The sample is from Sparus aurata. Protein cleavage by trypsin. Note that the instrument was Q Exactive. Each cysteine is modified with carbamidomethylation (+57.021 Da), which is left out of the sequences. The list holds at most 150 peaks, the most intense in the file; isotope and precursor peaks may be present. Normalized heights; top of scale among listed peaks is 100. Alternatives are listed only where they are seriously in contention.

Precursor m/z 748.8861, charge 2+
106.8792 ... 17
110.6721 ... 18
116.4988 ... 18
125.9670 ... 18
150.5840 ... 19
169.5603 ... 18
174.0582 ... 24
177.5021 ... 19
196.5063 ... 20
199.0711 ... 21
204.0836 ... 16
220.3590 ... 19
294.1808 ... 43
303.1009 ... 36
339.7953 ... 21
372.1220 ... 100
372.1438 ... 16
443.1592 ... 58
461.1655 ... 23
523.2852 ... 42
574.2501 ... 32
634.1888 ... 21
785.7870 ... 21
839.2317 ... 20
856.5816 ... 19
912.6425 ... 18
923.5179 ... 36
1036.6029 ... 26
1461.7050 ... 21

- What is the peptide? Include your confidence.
  [Acetyl]-MESAISTIVTQFK
Estimated probability: 99%

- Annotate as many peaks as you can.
  174.0582 b1 | 294.1808 y2 | 303.1009 b2 | 372.1220 b3-18 | 443.1592 b4-18 | 461.1655 b4 | 523.2852 y4 | 574.2501 b5 | 923.5179 y8 | 1036.6029 y9